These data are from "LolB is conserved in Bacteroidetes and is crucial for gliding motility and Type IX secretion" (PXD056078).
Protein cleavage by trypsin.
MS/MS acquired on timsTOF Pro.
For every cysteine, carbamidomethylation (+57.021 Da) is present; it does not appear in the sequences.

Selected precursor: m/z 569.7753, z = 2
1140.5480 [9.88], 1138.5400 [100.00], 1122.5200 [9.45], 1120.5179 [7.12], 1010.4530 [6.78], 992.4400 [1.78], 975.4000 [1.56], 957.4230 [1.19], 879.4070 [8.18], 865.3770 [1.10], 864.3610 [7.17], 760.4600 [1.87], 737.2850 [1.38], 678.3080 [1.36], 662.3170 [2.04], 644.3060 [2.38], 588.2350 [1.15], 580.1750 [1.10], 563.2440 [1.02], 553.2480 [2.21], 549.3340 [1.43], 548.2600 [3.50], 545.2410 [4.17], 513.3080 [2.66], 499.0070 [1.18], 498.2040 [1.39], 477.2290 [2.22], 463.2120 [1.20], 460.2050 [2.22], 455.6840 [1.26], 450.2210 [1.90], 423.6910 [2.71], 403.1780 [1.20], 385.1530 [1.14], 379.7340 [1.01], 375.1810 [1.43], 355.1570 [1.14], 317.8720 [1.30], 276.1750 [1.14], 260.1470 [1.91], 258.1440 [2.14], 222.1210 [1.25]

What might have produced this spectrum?
KMDSTVSDQK
Match confidence: 0.99

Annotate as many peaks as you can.
y4	477.2290
y8	879.4070
y9 +M	1010.4530
b2 +KM	260.1470
b5 +DST	563.2440
b6 +V	662.3170
b7²⁺ +S	375.1810
b8 +D	864.3610
b9 +Q	992.4400
y2-NH3	258.1440
y4-NH3	460.2050
b5-H2O	545.2410
b6-H2O	644.3060
b8-H2O²⁺	423.6910
b9-NH3	975.4000
precursor	1138.5400

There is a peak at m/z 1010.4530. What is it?
Ion: y9. m/z: 1010.4530. Corresponds to the last 9 residues (MDSTVSDQK), charge 1+.

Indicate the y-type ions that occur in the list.
y4, y8 and y9.